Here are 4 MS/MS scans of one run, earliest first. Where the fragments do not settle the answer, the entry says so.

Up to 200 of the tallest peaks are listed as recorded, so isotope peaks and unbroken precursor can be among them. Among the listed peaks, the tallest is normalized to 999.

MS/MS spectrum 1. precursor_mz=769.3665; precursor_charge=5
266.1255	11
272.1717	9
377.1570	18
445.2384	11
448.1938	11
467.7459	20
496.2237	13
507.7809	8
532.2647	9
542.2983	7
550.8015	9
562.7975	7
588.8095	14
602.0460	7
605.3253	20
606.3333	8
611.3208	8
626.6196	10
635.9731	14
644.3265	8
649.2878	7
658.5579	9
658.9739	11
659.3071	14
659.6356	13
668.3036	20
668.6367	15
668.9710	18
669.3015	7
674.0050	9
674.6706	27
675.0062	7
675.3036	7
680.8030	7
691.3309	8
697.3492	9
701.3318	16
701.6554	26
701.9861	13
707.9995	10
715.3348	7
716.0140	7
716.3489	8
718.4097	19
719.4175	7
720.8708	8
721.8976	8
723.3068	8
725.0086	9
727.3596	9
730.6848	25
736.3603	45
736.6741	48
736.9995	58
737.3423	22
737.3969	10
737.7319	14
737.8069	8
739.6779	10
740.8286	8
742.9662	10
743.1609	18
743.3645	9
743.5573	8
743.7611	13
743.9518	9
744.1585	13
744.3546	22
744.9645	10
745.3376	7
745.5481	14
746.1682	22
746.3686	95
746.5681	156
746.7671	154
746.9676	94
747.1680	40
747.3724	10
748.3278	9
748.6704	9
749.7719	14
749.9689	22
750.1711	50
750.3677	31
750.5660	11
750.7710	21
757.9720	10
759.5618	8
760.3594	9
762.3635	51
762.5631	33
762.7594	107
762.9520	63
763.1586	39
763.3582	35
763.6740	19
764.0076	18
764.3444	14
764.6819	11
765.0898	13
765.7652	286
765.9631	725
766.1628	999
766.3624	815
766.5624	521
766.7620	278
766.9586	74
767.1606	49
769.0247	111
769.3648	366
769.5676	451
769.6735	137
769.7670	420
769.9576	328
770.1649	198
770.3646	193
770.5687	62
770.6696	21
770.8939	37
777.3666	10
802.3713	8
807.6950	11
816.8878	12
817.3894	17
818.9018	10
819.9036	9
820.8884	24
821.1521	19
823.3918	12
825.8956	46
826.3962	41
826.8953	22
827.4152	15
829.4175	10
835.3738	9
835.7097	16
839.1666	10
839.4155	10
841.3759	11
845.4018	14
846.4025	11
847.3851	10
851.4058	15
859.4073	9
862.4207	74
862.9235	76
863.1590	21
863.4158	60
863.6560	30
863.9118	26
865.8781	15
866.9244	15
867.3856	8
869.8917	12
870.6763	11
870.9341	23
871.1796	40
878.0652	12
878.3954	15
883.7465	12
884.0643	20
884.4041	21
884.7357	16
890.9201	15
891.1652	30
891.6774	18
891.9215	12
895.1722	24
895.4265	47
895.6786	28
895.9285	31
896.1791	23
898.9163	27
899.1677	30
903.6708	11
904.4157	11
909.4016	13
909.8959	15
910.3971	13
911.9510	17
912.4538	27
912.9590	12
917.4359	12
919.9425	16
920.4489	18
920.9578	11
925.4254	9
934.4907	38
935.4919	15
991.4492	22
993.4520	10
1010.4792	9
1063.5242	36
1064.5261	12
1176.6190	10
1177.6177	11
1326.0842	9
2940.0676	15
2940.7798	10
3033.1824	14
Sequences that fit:
1) QHQAVRPTLS[Phospho]NEQGEQHVSSSGTQLESEIKNESK, 0.60
2) QHQAVRPT[Phospho]LSNEQGEQHVSSSGTQLESEIKNESK, 0.30
Annotated peaks under the best match:
266.1255: b2
377.1570: b3-NH3
448.1938: b4-NH3
467.7459: y8²⁺
507.7809: b9-NH3²⁺
532.2647: y9²⁺
550.8015: b10-H3PO4²⁺
588.8095: y10²⁺
605.3253: y5
606.3333: y5 isotope
644.3265: y11-NH3²⁺
718.4097: y6
719.4175: y6 isotope
749.7719: precursor-H3PO4⁵⁺
749.9689: precursor-H3PO4⁵⁺ isotope
750.1711: precursor-H3PO4⁵⁺ 2nd isotope
750.3677: precursor-H3PO4⁵⁺ 3rd isotope
765.7652: precursor-H2O⁵⁺
765.9631: precursor-NH3⁵⁺
766.1628: precursor-NH3⁵⁺ isotope
766.3624: precursor-NH3⁵⁺ 2nd isotope
766.5624: precursor-NH3⁵⁺ 3rd isotope
769.3648: precursor⁵⁺
769.5676: precursor⁵⁺ isotope
769.7670: precursor⁵⁺ 2nd isotope
818.9018: y15²⁺
829.4175: b15-H3PO4²⁺
862.4207: y16²⁺
862.9235: y16²⁺ isotope
869.8917: b15-NH3²⁺
911.9510: y17²⁺
912.4538: y17²⁺ isotope
912.9590: y17²⁺ 2nd isotope
934.4907: y8
935.4919: y8 isotope
1063.5242: y9
1064.5261: y9 isotope
1176.6190: y10
1177.6177: y10 isotope

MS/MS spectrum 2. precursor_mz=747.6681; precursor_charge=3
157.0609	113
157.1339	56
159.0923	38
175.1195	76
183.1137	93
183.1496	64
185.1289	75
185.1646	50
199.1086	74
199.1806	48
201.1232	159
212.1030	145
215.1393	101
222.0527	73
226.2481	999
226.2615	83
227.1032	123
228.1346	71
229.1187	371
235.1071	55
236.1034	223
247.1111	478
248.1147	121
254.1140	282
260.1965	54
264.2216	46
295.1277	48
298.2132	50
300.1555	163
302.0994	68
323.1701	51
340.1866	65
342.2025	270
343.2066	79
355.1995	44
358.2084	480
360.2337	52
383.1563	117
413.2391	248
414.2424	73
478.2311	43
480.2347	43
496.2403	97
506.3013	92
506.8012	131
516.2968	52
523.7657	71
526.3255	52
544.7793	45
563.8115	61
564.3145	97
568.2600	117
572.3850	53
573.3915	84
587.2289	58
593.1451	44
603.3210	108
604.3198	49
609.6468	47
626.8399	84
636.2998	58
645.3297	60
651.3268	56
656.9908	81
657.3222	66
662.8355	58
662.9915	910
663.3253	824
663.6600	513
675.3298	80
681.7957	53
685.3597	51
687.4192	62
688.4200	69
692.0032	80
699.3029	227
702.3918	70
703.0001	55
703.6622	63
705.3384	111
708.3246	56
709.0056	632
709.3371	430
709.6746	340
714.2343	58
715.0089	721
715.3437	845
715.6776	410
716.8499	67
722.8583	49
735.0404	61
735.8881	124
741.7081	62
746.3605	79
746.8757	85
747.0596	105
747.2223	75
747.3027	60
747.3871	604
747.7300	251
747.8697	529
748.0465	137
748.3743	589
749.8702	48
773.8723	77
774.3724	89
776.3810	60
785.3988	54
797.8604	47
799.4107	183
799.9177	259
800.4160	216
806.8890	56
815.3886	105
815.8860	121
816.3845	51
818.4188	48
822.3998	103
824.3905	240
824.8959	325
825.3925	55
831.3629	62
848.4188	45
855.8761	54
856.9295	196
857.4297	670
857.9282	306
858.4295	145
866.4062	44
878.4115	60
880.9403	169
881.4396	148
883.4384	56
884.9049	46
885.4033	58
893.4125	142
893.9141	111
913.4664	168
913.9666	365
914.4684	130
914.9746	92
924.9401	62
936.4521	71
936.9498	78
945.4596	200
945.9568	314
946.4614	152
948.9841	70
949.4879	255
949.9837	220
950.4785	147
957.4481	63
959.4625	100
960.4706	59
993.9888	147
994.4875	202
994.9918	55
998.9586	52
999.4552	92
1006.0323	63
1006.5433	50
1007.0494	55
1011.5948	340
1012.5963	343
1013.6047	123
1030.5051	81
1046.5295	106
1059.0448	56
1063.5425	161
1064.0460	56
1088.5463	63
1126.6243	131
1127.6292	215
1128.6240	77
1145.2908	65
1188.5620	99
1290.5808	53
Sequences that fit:
1) S[Phospho]SPELTNMLSAAHSVYDPNK, 0.55
2) SS[Phospho]PELTNMLSAAHSVYDPNK, 0.45
Annotated peaks under the best match:
157.0609: b2-H3PO4
254.1140: b3-H3PO4
340.1866: PEL internal
358.2084: y3
383.1563: b4-H3PO4
480.2347: y8²⁺
496.2403: b5-H3PO4
636.2998: y5
651.3268: y12²⁺
662.9915: y18³⁺
663.3253: y18³⁺ isotope
663.6600: y18³⁺ 2nd isotope
692.0032: y19³⁺
708.3246: y13-NH3²⁺
715.0089: precursor-H3PO4³⁺
715.3437: precursor-H3PO4³⁺ isotope
715.6776: precursor-H3PO4³⁺ 2nd isotope
716.8499: y13²⁺
773.8723: y14²⁺
774.3724: y14²⁺ isotope
815.3886: y15-H2O²⁺
815.8860: y15-NH3²⁺
816.3845: y15-NH3²⁺ isotope
822.3998: y7
824.3905: y15²⁺
824.8959: y15²⁺ isotope
825.3925: y15²⁺ 2nd isotope
880.9403: y16²⁺
881.4396: y16²⁺ isotope
893.4125: b17-H3PO4²⁺
893.9141: b17-H3PO4²⁺ isotope
936.4521: y17-H2O²⁺
936.9498: y17-H2O²⁺ isotope
945.4596: y17²⁺
945.9568: y17²⁺ isotope
946.4614: y17²⁺ 2nd isotope
959.4625: y8
960.4706: y8 isotope
993.9888: y18²⁺
994.4875: y18²⁺ isotope
994.9918: y18²⁺ 2nd isotope
998.9586: b19-H3PO4²⁺
999.4552: b19-H3PO4²⁺ isotope
1030.5051: y9
1188.5620: y11

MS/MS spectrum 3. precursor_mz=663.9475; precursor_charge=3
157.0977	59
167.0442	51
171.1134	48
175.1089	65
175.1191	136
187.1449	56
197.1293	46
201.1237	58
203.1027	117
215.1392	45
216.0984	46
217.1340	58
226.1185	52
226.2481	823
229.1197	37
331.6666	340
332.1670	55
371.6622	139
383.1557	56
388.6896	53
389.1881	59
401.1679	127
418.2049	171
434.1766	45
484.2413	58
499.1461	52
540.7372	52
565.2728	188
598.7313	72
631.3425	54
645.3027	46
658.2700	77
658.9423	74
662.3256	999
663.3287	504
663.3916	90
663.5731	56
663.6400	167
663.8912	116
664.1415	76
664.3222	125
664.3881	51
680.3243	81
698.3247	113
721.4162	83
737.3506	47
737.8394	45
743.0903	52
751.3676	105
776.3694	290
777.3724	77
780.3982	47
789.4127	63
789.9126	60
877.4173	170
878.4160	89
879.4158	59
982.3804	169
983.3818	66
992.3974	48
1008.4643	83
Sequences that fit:
1) TTS[Phospho]EPSLADMTNPFGGER, 0.70
2) TTSEPS[Phospho]LADMTNPFGGER, 0.25
Annotated peaks under the best match:
175.1089: a2
175.1191: y1
201.1237: SL internal
203.1027: b2
216.0984: TN internal
331.6666: y6²⁺
332.1670: y6²⁺ isotope
388.6896: y7²⁺
401.1679: b4-H3PO4
418.2049: y4
484.2413: PSLAD internal
499.1461: b4
565.2728: y5
645.3027: y6-NH3
658.2700: precursor-NH3³⁺
662.3256: y6
663.3287: y6 isotope
737.3506: y14-H2O²⁺
737.8394: y14-NH3²⁺
776.3694: y7
777.3724: y7 isotope
877.4173: y8
878.4160: y8 isotope
879.4158: y8 2nd isotope
982.3804: b9
983.3818: b9 isotope
1008.4643: y9

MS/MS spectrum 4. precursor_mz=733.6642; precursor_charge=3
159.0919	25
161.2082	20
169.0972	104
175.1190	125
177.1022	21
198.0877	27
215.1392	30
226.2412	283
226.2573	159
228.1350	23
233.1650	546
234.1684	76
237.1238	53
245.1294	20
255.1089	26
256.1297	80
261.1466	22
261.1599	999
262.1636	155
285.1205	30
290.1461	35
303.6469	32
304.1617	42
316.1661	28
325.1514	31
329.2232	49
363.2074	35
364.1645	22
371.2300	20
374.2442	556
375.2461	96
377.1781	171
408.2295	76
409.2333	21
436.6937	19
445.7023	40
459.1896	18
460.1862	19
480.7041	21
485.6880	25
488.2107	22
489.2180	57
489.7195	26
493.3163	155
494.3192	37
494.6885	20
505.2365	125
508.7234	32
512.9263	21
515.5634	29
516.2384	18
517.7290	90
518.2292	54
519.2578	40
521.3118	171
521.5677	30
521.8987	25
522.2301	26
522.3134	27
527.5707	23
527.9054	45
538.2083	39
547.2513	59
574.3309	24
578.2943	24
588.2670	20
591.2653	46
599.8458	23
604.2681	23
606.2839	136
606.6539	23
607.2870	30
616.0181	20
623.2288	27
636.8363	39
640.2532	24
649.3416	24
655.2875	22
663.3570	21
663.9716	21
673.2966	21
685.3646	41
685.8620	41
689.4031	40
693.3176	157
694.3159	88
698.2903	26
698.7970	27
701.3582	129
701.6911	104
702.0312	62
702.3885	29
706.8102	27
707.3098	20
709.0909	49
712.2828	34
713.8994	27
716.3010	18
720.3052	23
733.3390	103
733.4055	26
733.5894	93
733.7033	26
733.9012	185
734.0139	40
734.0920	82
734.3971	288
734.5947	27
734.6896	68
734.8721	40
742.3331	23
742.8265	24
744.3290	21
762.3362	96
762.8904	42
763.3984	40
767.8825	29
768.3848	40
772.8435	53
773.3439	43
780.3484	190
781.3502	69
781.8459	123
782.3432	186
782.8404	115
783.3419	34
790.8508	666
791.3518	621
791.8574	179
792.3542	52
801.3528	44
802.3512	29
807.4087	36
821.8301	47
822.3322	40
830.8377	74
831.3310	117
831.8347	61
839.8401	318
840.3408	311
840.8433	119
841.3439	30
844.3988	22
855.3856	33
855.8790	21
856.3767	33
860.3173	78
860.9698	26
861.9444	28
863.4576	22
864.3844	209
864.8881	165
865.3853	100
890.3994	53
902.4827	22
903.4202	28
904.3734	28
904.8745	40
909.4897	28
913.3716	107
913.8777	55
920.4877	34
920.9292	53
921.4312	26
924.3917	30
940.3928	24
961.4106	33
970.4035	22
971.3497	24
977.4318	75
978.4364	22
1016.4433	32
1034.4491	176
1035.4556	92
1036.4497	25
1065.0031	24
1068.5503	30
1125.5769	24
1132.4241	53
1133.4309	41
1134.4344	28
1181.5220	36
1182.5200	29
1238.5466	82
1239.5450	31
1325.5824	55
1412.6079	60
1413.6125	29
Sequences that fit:
1) LFLFPASSGFGSQS[Phospho]STQSDR, 0.85
2) LFLFPASSGFGS[Phospho]QSSTQSDR, 0.10
Annotated peaks under the best match:
169.0972: PA internal
175.1190: y1
233.1650: a2
234.1684: a2 isotope
245.1294: FP internal
256.1297: PAS internal
261.1599: b2
262.1636: b2 isotope
290.1461: y2
303.6469: y5²⁺
316.1661: FPA internal
374.2442: b3
375.2461: b3 isotope
377.1781: y3
408.2295: FLF internal
409.2333: FLF internal isotope
445.7023: y8-H3PO4²⁺
485.6880: y8-H2O²⁺
488.2107: y4-NH3
489.2180: y9-H3PO4²⁺
489.7195: y9-H3PO4²⁺ isotope
493.3163: a4
494.3192: a4 isotope
494.6885: y8²⁺
505.2365: y4
517.7290: y10-H3PO4²⁺
518.2292: y10-H3PO4²⁺ isotope
521.3118: b4
538.2083: y9²⁺
547.2513: PASSGF internal
591.2653: y11-H3PO4²⁺
606.2839: y5
607.2870: y5 isotope
640.2532: y11²⁺
689.4031: b6
693.3176: y6
694.3159: y6 isotope
706.8102: y14-H3PO4²⁺
707.3098: y14-H3PO4²⁺ isotope
712.2828: y13²⁺
762.3362: y7-H3PO4
790.8508: y16-H3PO4²⁺
791.3518: y16-H3PO4²⁺ isotope
791.8574: y16-H3PO4²⁺ 2nd isotope
792.3542: y16-H3PO4²⁺ 3rd isotope
830.8377: y16-H2O²⁺
831.3310: y16-NH3²⁺
831.8347: y16-NH3²⁺ isotope
839.8401: y16²⁺
840.3408: y16²⁺ isotope
840.8433: y16²⁺ 2nd isotope
841.3439: y16²⁺ 3rd isotope
860.3173: y7
864.3844: y17-H3PO4²⁺
864.8881: y17-H3PO4²⁺ isotope
865.3853: y17-H3PO4²⁺ 2nd isotope
890.3994: y8-H3PO4
902.4827: b9-H2O
904.3734: y17-H2O²⁺
904.8745: y17-H2O²⁺ isotope
913.3716: y17²⁺
913.8777: y17²⁺ isotope
920.4877: b9
920.9292: y18-H3PO4²⁺
921.4312: y18-H3PO4²⁺ isotope
961.4106: y18-NH3²⁺
971.3497: y8-NH3
977.4318: y9-H3PO4
978.4364: y9-H3PO4 isotope
1034.4491: y10-H3PO4
1035.4556: y10-H3PO4 isotope
1036.4497: y10-H3PO4 2nd isotope
1132.4241: y10
1133.4309: y10 isotope
1134.4344: y10 2nd isotope
1181.5220: y11-H3PO4
1182.5200: y11-H3PO4 isotope
1238.5466: y12-H3PO4
1239.5450: y12-H3PO4 isotope
1325.5824: y13-H3PO4
1412.6079: y14-H3PO4
1413.6125: y14-H3PO4 isotope

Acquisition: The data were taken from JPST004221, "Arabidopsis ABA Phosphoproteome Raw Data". Species sampled: Arabidopsis thaliana. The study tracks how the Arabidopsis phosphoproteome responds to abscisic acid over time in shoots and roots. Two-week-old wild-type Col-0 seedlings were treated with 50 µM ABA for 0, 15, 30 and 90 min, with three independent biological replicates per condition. Sample details: strain: Col-0; genotype: wild type; material: shoot; treatment: abscisic acid (ABA); dose: 50 µM; time: 90 min; extract: phosphopeptide enrichment (HAMMOC). Protease used: trypsin. The spectra come from Q Exactive, and fragmentation was by HCD.